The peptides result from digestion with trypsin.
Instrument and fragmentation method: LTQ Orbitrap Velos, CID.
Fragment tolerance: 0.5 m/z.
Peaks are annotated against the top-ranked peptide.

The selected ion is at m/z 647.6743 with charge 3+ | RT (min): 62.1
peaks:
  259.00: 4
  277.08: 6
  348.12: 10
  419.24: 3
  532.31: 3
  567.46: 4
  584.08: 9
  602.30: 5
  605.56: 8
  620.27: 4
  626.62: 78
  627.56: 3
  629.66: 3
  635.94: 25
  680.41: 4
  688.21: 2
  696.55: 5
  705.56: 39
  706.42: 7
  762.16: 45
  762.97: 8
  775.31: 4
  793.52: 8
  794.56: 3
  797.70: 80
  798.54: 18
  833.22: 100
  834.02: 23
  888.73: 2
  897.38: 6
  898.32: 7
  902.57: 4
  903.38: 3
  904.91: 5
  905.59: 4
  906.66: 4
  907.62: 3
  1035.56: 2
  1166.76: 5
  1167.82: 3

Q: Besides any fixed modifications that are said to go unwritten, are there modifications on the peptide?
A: Yes, it is modified: oxidation on M1.

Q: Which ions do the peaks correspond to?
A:
| m/z | ion |
|---|---|
| 567.46 | y4 |
| 680.41 | y5 +I |
| 793.52 | y6 +L |
| 906.66 | y7 +I |
| 1166.76 | y9 +PY |
| 584.08 | y9++ |
| 705.56 | y11++ +EN |
| 762.16 | y12++ +L |
| 797.70 | y13++ +A |
| 833.22 | y14++ +A |
| 277.08 | b2 +M[Oxidation]E |
| 348.12 | b3 +A |
| 419.24 | b4 +A |
| 532.31 | b5 +L |
| 775.31 | b7 +EN |
| 1035.56 | b9 +PY |
| 696.55 | y11-H2O++ |
| 794.56 | y6 isotope |
| 907.62 | y7 isotope |
| 1167.82 | y9 isotope |

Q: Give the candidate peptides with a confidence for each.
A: M[Oxidation]EAALENPYILIYEKK
P(correct): 99%
Not ruled out: none

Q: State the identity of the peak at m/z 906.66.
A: m/z 906.66: y7, the last 7 residues (ILIYEKK), charge 1+.

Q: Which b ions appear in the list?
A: b2, b3, b4, b5, b7 and b9.